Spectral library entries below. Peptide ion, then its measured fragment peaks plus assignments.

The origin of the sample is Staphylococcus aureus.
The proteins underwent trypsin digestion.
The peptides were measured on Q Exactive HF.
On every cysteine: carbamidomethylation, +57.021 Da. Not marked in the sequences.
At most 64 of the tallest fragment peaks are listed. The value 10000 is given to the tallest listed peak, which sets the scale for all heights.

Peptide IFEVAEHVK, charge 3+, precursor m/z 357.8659
	75.044 (Intensität 457)
	84.045 (Intensität 453) [immonium E-H2O]
	84.081 (Intensität 1334) [immonium K-NH3]
	86.097 (Intensität 10000) [immonium L/I]
	88.040 (Intensität 267)
	91.058 (Intensität 866)
	92.057 (Intensität 226)
	93.055 (Intensität 277)
	102.055 (Intensität 643) [immonium E]
	103.055 (Intensität 245)
	110.072 (Intensität 1855) [immonium H]
	115.087 (Intensität 645)
	120.081 (Intensität 6914) [immonium F]
	129.102 (Intensität 1575) [y1-H2O]
	130.086 (Intensität 1033) [y1-NH3]
	138.091 (Intensität 396)
	141.102 (Intensität 1196)
	147.113 (Intensität 1743) [y1]
	156.077 (Intensität 1068)
	156.102 (Intensität 782)
	183.113 (Intensität 1691)
	183.149 (Intensität 252)
	184.097 (Intensität 330)
	185.165 (Intensität 1101)
	186.092 (Intensität 459)
	198.124 (Intensität 564)
	201.124 (Intensität 8276)
	209.140 (Intensität 494)
	214.119 (Intensität 311)
	226.119 (Intensität 3672)
	228.134 (Intensität 223) [y6 3+]
	229.119 (Intensität 323)
	233.165 (Intensität 562) [a2]
	234.145 (Intensität 587)
	235.119 (Intensität 747)
	237.135 (Intensität 776)
	243.158 (Intensität 361)
	246.181 (Intensität 342) [y2]
	249.100 (Intensität 327)
	249.123 (Intensität 1580)
	253.130 (Intensität 955)
	260.197 (Intensität 1087)
	267.109 (Intensität 454)
	277.118 (Intensität 764)
	278.153 (Intensität 299)
	284.124 (Intensität 223)
	286.010 (Intensität 478)
	287.006 (Intensität 1174)
	288.007 (Intensität 1461)
	288.119 (Intensität 251)
	327.203 (Intensität 232)
	338.146 (Intensität 1130) [int. AEH]
	339.203 (Intensität 693)
	341.018 (Intensität 560)
	370.244 (Intensität 371)
	371.228 (Intensität 450)
	383.240 (Intensität 585) [y3]
	409.220 (Intensität 395)
	437.214 (Intensität 796) [int. VAEH]
	450.271 (Intensität 231)
	485.308 (Intensität 1841)
	583.319 (Intensität 580) [y5]
	620.325 (Intensität 323)
	682.389 (Intensität 384) [y6]
Reliability: 0.98

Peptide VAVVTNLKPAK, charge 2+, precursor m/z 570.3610
	84.081 (Intensität 1342) [immonium K-NH3]
	86.097 (Intensität 666) [immonium L/I]
	87.056 (Intensität 521) [immonium N]
	110.072 (Intensität 259)
	120.081 (Intensität 786)
	129.103 (Intensität 4714) [y1-H2O]
	130.087 (Intensität 762) [y1-NH3]
	141.102 (Intensität 290) [int. PA-CO]
	143.118 (Intensität 5479) [a2]
	147.113 (Intensität 1617) [y1]
	158.093 (Intensität 283)
	169.097 (Intensität 399) [int. PA]
	171.113 (Intensität 10000) [b2]
	171.149 (Intensität 2744) [int. VV-CO]
	173.129 (Intensität 387)
	175.119 (Intensität 1060)
	183.113 (Intensität 349)
	185.165 (Intensität 380)
	199.144 (Intensität 1245) [int. VV]
	200.140 (Intensität 968) [y2-H2O]
	201.124 (Intensität 635) [y2-NH3]
	213.160 (Intensität 743)
	216.098 (Intensität 3652) [int. TN]
	218.150 (Intensität 830) [y2]
	225.160 (Intensität 2178)
	228.135 (Intensität 689) [int. NL]
	242.187 (Intensität 1770) [a3]
	249.124 (Intensität 317)
	270.181 (Intensität 3684) [b3]
	271.178 (Intensität 341)
	282.181 (Intensität 249) [int. VVT-H2O]
	284.197 (Intensität 605)
	297.156 (Intensität 1062) [int. VTN-H2O]
	297.192 (Intensität 581) [y3-H2O]
	300.192 (Intensität 387) [int. VVT]
	315.168 (Intensität 2139) [int. VTN]
	315.203 (Intensität 4902) [y3]
	329.182 (Intensität 2323) [int. TNL]
	339.203 (Intensität 427)
	341.255 (Intensität 234)
	342.214 (Intensität 487)
	353.218 (Intensität 285)
	356.229 (Intensität 314) [int. NLK]
	371.229 (Intensität 246) [int. AVVT]
	386.240 (Intensität 682) [y7 2+]
	396.225 (Intensität 280)
	400.256 (Intensität 993)
	414.234 (Intensität 293) [int. VVTN]
	422.241 (Intensität 285)
	425.287 (Intensität 413) [y4-H2O]
	428.251 (Intensität 1367) [int. VTNL]
	435.774 (Intensität 495) [y8 2+]
	440.251 (Intensität 514)
	443.298 (Intensität 1284) [y4]
	457.277 (Intensität 270) [int. TNLK]
	527.320 (Intensität 386)
	556.384 (Intensität 538) [y5]
	653.402 (Intensität 320) [y6-NH3]
	670.424 (Intensität 1104) [y6]
	754.446 (Intensität 297) [y7-NH3]
	771.473 (Intensität 3367) [y7]
	870.542 (Intensität 1644) [y8]
	969.611 (Intensität 579) [y9]
	1040.653 (Intensität 246) [y10]
Reliability: 0.99

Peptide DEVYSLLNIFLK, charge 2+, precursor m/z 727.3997
	102.055 (Intensität 971) [immonium E]
	120.081 (Intensität 1719) [immonium F]
	129.103 (Intensität 1181) [y1-H2O]
	130.087 (Intensität 1193) [y1-NH3]
	136.076 (Intensität 2798) [immonium Y]
	147.113 (Intensität 2412) [y1]
	155.082 (Intensität 866)
	159.113 (Intensität 1345)
	175.119 (Intensität 1768)
	181.061 (Intensität 1289)
	185.129 (Intensität 833)
	187.108 (Intensität 958)
	197.129 (Intensität 1676)
	200.103 (Intensität 1102)
	200.140 (Intensität 820)
	201.124 (Intensität 953)
	215.139 (Intensität 3354)
	217.082 (Intensität 4958) [a2]
	225.124 (Intensität 1377)
	228.135 (Intensität 1991)
	231.098 (Intensität 1714)
	233.165 (Intensität 854)
	242.150 (Intensität 6572)
	243.134 (Intensität 2208)
	245.077 (Intensität 10000) [b2]
	260.197 (Intensität 1930) [y2]
	261.160 (Intensität 765)
	268.166 (Intensität 1417)
	271.140 (Intensität 1208)
	285.192 (Intensität 1295)
	294.145 (Intensität 1548)
	302.135 (Intensität 2404)
	312.156 (Intensität 2576)
	313.187 (Intensität 2124)
	339.204 (Intensität 859)
	341.219 (Intensität 3076) [int. LLN]
	342.203 (Intensität 1113)
	344.146 (Intensität 1410) [b3]
	351.204 (Intensität 820)
	356.231 (Intensität 1298)
	359.266 (Intensität 1011)
	365.219 (Intensität 713)
	374.174 (Intensität 988)
	384.224 (Intensität 1476)
	407.265 (Intensität 1521) [y3]
	410.239 (Intensität 789)
	411.222 (Intensität 751)
	470.262 (Intensität 798)
	487.324 (Intensität 1355)
	569.329 (Intensität 823)
	600.406 (Intensität 1119)
	671.422 (Intensität 2710)
	699.478 (Intensität 950)
	747.477 (Intensität 1028) [y6]
	784.505 (Intensität 2969)
	828.520 (Intensität 1710)
	897.591 (Intensität 898)
	941.604 (Intensität 1464)
	947.593 (Intensität 1083) [y8]
	954.611 (Intensität 4646)
	1025.647 (Intensität 4143)
	1072.644 (Intensität 1088)
	1124.711 (Intensität 754)
	1211.751 (Intensität 1040)
Reliability: 0.99